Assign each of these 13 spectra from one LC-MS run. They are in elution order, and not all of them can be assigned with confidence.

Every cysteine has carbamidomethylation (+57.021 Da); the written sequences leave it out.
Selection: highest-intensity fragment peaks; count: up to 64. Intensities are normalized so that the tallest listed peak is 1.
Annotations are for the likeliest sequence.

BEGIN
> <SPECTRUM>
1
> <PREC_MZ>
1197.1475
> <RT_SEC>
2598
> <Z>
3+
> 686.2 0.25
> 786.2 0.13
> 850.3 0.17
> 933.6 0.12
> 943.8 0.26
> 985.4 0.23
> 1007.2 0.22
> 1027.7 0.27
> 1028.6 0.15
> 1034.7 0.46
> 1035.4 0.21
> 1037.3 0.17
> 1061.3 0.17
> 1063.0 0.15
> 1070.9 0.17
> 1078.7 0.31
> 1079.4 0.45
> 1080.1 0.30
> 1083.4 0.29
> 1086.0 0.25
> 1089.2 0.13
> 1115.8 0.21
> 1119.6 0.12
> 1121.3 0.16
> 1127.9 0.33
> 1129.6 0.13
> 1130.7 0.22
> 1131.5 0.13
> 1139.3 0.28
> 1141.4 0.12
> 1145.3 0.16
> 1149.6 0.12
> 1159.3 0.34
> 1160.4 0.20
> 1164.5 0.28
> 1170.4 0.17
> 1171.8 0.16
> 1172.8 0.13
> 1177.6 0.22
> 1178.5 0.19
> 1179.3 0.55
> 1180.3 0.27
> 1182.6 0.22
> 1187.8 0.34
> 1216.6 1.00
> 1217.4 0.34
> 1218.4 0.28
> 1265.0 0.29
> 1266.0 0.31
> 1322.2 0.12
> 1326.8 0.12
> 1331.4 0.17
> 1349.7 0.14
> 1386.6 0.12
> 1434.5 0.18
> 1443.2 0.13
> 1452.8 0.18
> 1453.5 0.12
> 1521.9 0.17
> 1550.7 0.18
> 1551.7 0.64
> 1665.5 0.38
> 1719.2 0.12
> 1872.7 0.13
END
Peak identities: 686.2: y6 | 1061.3: b10 | 1079.4: y20++ | 1121.3: b21-H2O++ | 1130.7: b21++ | 1139.3: b33+++ | 1141.4: y11-H2O | 1159.3: y11 | 1160.4: y11 iso1 | 1187.8: b22++ | 1216.6: y12 | 1452.8: b28++ | 1521.9: y28++ | 1550.7: y29++
Peptide call: TGSEDGCCGHGEADREGASYYNGPGGYVHGTESR, 90%
Chemical formula: C144H209N47O58S2; Calculated monoisotopic mass: 3588.4291 Da; Mass error: -2.3 ppm; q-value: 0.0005; Order not fixed by the main ion series: T1-D5, C7-H10, G11-D14, R15-Y21, P24-V28, H29-S33

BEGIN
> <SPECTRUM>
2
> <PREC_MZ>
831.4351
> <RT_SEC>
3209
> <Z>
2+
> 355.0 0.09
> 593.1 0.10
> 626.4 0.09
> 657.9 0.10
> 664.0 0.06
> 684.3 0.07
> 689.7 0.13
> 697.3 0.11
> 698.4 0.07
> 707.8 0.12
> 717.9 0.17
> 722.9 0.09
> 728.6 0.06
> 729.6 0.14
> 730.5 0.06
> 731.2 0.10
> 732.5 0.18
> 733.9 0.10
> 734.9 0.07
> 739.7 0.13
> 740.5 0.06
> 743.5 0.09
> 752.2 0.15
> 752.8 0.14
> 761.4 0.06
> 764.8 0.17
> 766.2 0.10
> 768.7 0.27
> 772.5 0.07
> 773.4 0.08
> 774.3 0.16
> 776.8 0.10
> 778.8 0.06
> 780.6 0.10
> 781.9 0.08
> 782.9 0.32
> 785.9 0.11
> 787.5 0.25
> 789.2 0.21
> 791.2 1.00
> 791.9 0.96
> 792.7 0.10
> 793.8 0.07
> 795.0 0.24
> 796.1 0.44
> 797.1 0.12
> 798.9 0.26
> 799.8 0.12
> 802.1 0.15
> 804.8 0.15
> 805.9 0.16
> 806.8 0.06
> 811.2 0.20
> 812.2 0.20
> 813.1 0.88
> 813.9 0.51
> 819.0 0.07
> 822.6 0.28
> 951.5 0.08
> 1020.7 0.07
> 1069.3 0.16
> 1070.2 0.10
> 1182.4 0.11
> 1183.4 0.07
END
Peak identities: 593.1: b6 | 822.6: parent-H2O++ | 1182.4: y10 | 1183.4: y10 iso1
Peptide call: TGHALLHTLYGYSTK, 99%
Chemical formula: C76H116N20O22; Calculated monoisotopic mass: 1660.8573 Da; Mass error: -1.0 ppm; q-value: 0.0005; Order not fixed by the main ion series: T1-L5, H7-K15

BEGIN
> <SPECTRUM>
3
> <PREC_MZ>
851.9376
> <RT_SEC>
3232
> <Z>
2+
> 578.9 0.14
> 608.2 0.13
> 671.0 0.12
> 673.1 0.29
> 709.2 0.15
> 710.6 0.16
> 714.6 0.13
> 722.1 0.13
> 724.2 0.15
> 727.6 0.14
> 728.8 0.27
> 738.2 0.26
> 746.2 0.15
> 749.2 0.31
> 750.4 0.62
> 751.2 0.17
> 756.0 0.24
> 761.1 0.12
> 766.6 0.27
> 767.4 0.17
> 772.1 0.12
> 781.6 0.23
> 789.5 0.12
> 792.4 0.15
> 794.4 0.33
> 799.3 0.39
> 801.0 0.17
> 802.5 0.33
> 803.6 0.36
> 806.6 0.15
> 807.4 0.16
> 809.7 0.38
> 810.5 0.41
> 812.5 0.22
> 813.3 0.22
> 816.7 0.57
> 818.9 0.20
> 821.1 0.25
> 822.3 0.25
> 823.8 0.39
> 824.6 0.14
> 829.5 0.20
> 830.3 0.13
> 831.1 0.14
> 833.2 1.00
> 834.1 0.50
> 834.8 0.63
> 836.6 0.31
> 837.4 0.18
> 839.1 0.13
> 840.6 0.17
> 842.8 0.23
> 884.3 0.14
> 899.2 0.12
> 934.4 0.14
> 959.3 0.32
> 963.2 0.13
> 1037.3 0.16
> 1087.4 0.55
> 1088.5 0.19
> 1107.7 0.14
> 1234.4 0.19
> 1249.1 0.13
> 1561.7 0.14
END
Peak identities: 608.2: y5 | 673.1: b6 | 709.2: y6 | 802.5: y14++ | 842.8: parent-H2O++ | 959.3: y8 | 1087.4: y10 | 1088.5: y10 iso1 | 1234.4: y11
Peptide call: VLQQFGAHLTCTATR, 90%
Chemical formula: C73H119N23O22S; Calculated monoisotopic mass: 1701.8621 Da; Mass error: -0.8 ppm; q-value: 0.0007; Order not fixed by the main ion series: L2-Q4, H8-L9, C11-R15

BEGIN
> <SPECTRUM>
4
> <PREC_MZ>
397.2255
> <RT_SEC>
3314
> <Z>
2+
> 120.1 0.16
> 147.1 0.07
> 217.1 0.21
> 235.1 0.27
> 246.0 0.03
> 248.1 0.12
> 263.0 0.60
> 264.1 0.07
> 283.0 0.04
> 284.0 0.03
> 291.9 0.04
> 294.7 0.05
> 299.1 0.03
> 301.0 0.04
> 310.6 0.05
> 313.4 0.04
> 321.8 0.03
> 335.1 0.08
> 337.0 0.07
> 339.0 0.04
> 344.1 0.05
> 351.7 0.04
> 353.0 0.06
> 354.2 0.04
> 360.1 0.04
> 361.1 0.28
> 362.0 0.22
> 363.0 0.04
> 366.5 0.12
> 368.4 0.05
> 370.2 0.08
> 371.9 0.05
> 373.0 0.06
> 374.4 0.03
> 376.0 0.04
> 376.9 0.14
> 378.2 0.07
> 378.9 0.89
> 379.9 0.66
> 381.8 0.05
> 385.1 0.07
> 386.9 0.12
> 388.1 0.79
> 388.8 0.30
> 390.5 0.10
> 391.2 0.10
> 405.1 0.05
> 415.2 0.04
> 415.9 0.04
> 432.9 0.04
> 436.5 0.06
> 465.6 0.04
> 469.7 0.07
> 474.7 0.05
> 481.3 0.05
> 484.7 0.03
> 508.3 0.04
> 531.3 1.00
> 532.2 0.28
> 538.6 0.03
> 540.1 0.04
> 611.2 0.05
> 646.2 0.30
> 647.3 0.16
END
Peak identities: 147.1: y1 | 235.1: a2 | 248.1: y2 | 263.0: b2 | 344.1: y3-NH3 | 361.1: y3 | 388.1: parent-H2O++ | 415.2: b4-H2O | 531.3: y5 | 532.2: y5 iso1 | 646.2: y6 | 647.3: b6
Peptide call: FDGILTK, 99%
Chemical formula: C37H60N8O11; Calculated monoisotopic mass: 792.4382 Da; Mass error: -2.1 ppm; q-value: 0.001; Order not fixed by the main ion series: G3-I4

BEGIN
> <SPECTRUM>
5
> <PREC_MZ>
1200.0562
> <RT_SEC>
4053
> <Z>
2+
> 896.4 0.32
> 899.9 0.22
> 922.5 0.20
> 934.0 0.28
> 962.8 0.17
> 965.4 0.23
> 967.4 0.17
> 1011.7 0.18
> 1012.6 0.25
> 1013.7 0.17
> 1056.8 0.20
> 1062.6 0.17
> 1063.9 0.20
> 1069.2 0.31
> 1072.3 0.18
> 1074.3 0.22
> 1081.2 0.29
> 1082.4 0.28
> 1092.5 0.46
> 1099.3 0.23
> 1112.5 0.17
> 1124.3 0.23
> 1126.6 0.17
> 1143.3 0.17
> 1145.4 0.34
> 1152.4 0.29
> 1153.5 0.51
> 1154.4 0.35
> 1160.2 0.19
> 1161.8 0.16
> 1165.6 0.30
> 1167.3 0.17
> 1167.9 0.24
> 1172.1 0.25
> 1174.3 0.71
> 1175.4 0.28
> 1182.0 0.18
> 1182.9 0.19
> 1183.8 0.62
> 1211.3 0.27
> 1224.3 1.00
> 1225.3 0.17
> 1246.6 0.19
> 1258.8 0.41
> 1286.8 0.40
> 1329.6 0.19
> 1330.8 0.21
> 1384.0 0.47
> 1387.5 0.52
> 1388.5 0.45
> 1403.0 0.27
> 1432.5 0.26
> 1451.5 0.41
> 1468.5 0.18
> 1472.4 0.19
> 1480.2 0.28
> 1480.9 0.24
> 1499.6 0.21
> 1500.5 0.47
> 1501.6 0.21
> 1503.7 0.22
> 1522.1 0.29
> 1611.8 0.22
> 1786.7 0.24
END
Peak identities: 896.4: y8 | 967.4: y9 | 1012.6: b10 | 1013.7: b10 iso1 | 1153.5: y11 | 1154.4: y11 iso1 | 1224.3: y12 | 1225.3: y12 iso1 | 1246.6: b12 | 1387.5: y13 | 1388.5: y13 iso1 | 1432.5: b14 | 1500.5: y14 | 1501.6: y14 iso1 | 1503.7: b15
Peptide call: SNQVGQGEVLYAADASTYASDPR, 90%
Chemical formula: C101H155N29O39; Calculated monoisotopic mass: 2398.1037 Da; Mass error: -2.4 ppm; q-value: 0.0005; Order not fixed by the main ion series: S1-V9, A13-D14, S16-R23

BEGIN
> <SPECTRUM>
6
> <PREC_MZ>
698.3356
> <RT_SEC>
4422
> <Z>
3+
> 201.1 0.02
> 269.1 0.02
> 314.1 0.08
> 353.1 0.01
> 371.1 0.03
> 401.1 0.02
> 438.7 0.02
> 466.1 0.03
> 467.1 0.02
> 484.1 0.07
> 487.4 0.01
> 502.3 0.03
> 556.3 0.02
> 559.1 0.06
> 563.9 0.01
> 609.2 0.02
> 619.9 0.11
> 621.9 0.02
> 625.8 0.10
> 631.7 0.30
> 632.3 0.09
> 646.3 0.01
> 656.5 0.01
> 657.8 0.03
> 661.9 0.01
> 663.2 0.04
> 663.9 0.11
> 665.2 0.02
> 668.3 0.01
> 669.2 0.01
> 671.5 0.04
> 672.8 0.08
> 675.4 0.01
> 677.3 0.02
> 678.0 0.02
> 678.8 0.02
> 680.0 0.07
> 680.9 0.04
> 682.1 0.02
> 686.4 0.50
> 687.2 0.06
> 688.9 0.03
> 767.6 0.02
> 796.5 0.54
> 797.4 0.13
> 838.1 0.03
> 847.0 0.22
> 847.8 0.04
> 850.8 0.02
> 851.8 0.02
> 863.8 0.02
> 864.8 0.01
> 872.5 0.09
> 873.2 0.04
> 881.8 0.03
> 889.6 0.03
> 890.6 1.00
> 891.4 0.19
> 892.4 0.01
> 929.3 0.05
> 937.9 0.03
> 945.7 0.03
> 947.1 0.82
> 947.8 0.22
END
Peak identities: 201.1: b2 | 314.1: b3 | 502.3: b5 | 625.8: y16-H2O+++ | 631.7: y16+++ | 796.5: y13++ | 847.0: y14++ | 890.6: y15++ | 947.1: y16++
Peptide call: SLISTPCWSHGGICINYK, 90%
Chemical formula: C92H141N25O27S2; Calculated monoisotopic mass: 2091.9870 Da; Mass error: -1.0 ppm; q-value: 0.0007; Order not fixed by the main ion series: S1-L2, P6-K18

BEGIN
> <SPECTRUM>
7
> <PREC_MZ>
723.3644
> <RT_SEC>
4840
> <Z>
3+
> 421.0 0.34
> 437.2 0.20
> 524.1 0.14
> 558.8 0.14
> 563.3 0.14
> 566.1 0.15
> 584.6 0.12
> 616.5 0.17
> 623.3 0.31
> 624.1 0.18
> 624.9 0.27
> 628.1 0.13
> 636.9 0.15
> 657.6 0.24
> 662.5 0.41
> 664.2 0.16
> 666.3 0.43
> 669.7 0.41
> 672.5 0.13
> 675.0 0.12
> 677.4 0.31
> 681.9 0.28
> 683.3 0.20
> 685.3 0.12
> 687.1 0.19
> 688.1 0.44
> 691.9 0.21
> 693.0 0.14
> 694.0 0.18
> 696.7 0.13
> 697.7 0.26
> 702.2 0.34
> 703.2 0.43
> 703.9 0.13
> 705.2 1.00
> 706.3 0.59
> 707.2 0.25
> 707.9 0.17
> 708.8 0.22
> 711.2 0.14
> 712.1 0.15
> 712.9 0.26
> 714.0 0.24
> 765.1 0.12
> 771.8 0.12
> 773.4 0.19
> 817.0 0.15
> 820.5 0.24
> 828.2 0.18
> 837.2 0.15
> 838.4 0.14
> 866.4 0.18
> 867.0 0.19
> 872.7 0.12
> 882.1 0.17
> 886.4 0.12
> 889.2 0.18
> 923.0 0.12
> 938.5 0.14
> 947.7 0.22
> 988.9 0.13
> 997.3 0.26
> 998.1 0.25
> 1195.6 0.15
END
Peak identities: 437.2: y3 | 566.1: y4 | 616.5: y10++ | 623.3: y5 | 773.4: b14++ | 820.5: b8-H2O or y7-NH3 | 838.4: b8 | 866.4: b16++
Peptide call: SRDPVVLAVACYDVGEYVR, 99%
Chemical formula: C95H150N26O30S; Calculated monoisotopic mass: 2167.0732 Da; Mass error: -0.8 ppm; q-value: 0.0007; Order not fixed by the main ion series: S1-A8, A10-V14, Y17-R19

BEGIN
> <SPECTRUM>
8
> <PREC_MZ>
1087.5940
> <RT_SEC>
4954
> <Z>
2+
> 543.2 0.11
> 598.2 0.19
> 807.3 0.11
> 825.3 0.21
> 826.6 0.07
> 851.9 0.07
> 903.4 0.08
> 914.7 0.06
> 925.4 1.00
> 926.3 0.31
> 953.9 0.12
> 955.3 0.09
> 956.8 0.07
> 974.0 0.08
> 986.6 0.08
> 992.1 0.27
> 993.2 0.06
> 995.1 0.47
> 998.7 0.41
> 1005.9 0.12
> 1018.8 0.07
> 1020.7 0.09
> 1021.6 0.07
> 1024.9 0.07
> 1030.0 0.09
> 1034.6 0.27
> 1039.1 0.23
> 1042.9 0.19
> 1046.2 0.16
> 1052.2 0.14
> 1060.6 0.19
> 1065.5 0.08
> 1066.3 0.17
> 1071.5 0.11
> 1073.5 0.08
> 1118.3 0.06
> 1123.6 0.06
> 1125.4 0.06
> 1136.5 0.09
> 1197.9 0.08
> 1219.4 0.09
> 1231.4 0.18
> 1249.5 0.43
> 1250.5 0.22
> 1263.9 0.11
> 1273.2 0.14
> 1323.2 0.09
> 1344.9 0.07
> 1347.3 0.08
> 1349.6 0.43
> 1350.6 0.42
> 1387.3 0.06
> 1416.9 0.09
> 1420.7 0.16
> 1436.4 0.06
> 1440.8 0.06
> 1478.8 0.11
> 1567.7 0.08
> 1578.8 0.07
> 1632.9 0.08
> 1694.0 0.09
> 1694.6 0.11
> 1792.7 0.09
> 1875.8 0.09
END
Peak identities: 543.2: y5 | 807.3: b9-H2O | 825.3: b9 | 925.4: y9 | 926.3: y9 iso1 | 995.1: y20++ | 1118.3: b12-H2O | 1136.5: b12 | 1249.5: b13 | 1250.5: b13 iso1 | 1349.6: y13 | 1350.6: y13 iso1 | 1420.7: y14 | 1578.8: y16 | 1694.0: y17
Peptide call: GQPVVDTGAPITIPVGEPTLGR, 90%
Chemical formula: C96H160N26O31; Calculated monoisotopic mass: 2173.1743 Da; Mass error: -0.4 ppm; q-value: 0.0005; Order not fixed by the main ion series: G1-Q2, P3-V5, T7-G8, P10-T12, P14-E17, P18-R22

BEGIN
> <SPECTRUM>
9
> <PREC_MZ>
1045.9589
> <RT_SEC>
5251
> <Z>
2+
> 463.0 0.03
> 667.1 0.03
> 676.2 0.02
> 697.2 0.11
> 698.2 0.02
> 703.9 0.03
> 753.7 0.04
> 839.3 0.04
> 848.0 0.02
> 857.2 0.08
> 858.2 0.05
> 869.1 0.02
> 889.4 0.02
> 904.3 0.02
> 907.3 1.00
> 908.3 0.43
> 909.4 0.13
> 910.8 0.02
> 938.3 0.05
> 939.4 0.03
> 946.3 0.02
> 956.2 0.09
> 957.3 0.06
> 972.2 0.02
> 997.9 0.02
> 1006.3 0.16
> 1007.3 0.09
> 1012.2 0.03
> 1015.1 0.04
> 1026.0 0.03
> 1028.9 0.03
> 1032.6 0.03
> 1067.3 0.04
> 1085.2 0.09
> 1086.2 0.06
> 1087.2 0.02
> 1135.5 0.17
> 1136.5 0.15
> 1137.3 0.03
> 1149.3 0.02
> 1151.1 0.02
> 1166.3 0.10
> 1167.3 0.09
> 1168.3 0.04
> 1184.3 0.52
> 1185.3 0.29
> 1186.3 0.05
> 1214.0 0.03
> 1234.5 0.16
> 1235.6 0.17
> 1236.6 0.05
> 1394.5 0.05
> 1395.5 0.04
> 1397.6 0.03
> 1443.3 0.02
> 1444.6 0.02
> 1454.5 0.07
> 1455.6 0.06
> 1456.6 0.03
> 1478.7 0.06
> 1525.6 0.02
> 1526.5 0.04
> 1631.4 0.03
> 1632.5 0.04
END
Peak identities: 463.0: y3 | 676.2: b7-H2O | 697.2: y5 | 698.2: y5 iso1 | 839.3: b8-H2O | 857.2: b8 | 858.2: b8 iso1 | 907.3: y7 | 908.3: y7 iso1 | 938.3: b9-H2O | 939.4: b9-H2O iso1 | 956.2: b9 | 957.3: b9 iso1 | 1006.3: y8 | 1007.3: y8 iso1 | 1067.3: b10-H2O | 1085.2: b10 | 1086.2: b10 iso1 | 1135.5: y9 | 1136.5: y9 iso1 | 1166.3: b11-H2O | 1167.3: b11-H2O iso1 | 1184.3: b11 | 1185.3: b11 iso1 | 1234.5: y10 | 1394.5: b13 | 1395.5: b13 iso1 | 1397.6: y11 | 1454.5: y12 | 1455.6: y12 iso1 | 1525.6: y13
Peptide call: GDDDYAGYVEVPLSFCQR, 99%
Chemical formula: C91H131N23O32S; Calculated monoisotopic mass: 2089.9051 Da; Mass error: -0.9 ppm; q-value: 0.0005; Order not fixed by the main ion series: G1-Y5, P12-L13, S14-F15, C16-R18

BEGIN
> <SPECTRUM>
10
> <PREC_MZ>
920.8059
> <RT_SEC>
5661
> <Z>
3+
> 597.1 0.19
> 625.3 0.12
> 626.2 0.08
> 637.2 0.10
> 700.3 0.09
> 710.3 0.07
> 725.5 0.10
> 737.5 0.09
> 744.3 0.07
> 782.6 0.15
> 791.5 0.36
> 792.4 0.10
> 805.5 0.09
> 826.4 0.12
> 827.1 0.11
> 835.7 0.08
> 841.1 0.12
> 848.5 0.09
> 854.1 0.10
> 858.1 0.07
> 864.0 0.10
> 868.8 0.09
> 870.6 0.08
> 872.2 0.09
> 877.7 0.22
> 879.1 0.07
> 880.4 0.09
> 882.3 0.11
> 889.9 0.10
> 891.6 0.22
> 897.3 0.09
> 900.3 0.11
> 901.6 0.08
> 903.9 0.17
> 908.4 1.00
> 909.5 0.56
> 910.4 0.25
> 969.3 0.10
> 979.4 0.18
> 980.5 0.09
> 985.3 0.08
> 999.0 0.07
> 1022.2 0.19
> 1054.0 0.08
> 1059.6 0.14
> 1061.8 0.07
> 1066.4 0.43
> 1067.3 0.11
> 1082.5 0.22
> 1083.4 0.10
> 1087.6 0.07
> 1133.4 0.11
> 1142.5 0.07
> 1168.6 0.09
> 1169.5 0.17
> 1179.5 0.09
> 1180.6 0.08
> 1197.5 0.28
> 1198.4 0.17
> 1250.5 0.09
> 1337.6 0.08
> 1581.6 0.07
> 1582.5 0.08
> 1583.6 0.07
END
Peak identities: 597.1: b5 | 625.3: y5 | 710.3: b6 | 782.6: y15++ or b15-H2O++ | 791.5: b15++ | 882.3: b8 | 891.6: b17++ | 908.4: y8 | 909.5: y8 iso1 | 969.3: b9 | 979.4: y9 | 980.5: y9 iso1 | 1059.6: b21-H2O++ | 1066.4: y10 | 1067.3: y10 iso1 | 1082.5: b10 or y21++ | 1142.5: b22++ | 1169.5: a11 | 1179.5: y11 | 1197.5: b11 | 1198.4: b11 iso1 | 1250.5: y12 | 1581.6: b15 | 1582.5: b15 iso1
Peptide call: INQQILDGSLDPSEAISAPSVFPYAK, 90%
Chemical formula: C124H194N30O41; Calculated monoisotopic mass: 2759.4018 Da; Mass error: -2.1 ppm; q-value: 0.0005; Order not fixed by the main ion series: I1-I5, D7-G8, L10-D11, P12-E14, P19-V21, P23-K26

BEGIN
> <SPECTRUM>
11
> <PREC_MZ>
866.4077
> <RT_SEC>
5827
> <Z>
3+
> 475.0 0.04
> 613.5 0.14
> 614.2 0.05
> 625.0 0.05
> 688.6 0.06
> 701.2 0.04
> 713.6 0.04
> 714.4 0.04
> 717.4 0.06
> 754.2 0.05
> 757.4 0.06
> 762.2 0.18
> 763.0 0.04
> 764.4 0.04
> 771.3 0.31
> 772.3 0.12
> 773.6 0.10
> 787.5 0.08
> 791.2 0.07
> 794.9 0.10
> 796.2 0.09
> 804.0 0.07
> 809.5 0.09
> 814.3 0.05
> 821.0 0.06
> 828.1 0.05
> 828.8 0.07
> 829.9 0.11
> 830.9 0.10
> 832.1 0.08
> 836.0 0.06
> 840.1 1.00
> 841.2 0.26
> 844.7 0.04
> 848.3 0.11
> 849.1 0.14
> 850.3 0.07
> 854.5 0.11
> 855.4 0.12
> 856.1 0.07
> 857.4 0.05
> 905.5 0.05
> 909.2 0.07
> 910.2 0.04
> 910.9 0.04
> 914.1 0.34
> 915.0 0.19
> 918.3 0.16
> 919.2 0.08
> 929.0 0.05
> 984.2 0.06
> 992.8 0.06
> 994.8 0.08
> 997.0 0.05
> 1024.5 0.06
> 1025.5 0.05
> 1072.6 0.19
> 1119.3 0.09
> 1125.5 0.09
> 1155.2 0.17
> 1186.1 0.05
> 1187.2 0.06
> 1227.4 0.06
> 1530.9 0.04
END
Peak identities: 754.2: y8-NH3 | 762.2: b7 | 771.3: y8 | 772.3: y8 iso1 | 787.5: y14++ | 840.1: b14++ | 844.7: y15++ | 914.1: b15++ | 918.3: y9 | 919.2: y9 iso1 | 992.8: b17++ | 1125.5: y20-NH3++ or y20-H2O++ | 1155.2: b20++
Peptide call: LGCFNAVFDYYQSNFGTPNLAAK, 90%
Chemical formula: C119H169N29O35S; Calculated monoisotopic mass: 2596.2057 Da; Mass error: -1.7 ppm; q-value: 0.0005; Order not fixed by the main ion series: L1-V7, Y10-N14, G16-T17, P18-L20, A21-K23

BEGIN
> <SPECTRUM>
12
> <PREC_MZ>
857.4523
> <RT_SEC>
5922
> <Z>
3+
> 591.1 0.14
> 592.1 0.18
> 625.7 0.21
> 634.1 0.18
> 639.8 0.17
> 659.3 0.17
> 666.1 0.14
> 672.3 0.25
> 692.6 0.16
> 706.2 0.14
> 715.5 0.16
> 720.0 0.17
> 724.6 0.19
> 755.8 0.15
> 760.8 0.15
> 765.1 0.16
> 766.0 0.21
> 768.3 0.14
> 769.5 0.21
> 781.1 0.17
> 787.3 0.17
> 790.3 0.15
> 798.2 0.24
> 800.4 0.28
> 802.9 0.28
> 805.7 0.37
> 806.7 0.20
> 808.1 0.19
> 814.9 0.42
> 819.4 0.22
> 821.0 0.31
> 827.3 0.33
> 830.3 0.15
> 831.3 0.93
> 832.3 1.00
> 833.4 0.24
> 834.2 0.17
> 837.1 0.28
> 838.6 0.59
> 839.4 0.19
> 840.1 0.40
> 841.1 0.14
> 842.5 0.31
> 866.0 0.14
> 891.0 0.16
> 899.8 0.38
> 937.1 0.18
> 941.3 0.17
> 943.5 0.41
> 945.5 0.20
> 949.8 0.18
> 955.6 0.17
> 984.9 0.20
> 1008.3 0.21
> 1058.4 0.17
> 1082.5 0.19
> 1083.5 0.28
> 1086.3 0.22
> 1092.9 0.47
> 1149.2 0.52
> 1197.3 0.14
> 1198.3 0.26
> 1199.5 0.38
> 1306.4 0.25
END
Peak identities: 672.3: y6 | 765.1: b14++ | 768.3: b7 | 814.9: b15++ | 899.8: b17++ | 943.5: y9 | 1092.9: b21++ | 1149.2: b22++
Peptide call: ALQEDPNSPLAQYTVAVTDVALVR, 60%

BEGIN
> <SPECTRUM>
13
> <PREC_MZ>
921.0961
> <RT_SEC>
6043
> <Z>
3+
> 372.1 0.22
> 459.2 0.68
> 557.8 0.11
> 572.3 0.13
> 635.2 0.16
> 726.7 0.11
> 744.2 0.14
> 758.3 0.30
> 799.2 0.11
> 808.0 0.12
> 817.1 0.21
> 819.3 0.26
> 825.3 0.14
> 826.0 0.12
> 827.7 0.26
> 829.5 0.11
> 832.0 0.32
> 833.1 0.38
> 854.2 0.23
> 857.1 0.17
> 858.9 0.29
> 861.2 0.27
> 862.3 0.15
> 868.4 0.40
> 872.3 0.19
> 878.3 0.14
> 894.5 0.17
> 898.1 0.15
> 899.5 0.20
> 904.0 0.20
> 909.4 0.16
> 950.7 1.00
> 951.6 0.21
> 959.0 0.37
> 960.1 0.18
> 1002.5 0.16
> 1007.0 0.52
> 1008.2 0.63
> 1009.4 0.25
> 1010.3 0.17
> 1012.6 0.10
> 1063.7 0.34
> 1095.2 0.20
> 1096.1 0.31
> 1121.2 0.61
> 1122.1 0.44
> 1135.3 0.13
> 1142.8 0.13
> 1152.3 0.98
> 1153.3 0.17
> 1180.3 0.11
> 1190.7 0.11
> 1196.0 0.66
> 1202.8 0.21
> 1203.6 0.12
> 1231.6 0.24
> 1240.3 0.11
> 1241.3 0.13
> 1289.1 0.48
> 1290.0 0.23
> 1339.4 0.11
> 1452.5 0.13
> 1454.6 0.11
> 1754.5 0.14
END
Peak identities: 372.1: y3 | 459.2: y4 | 572.3: y5 | 726.7: b12++ | 758.3: y7 | 826.0: y15++ | 827.7: b14++ | 868.4: b15-H2O++ | 959.0: b16++ | 1002.5: b17++ | 1008.2: y9 | 1009.4: y9 iso1 | 1135.3: y20++ | 1152.3: b20++ | 1196.0: b21++ | 1240.3: b10 | 1339.4: b11 | 1452.5: b12
Peptide call: ISEYDCIETEVLDSVYSGELSPQK, 90%
Chemical formula: C119H185N27O46S; Calculated monoisotopic mass: 2760.2688 Da; Mass error: -0.8 ppm; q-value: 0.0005; Order not fixed by the main ion series: I1-Y4, D5-T9, D13-S14, G18-E19, P22-K24

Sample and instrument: Sample: Pieris rapae rapae. The sample: health: wild-caught adult male. Enzyme: trypsin. Tandem mass spectra were obtained on Orbitrap Fusion Lumos by means of CID fragmentation. Fragment masses are of low resolution, good to about 0.5 m/z.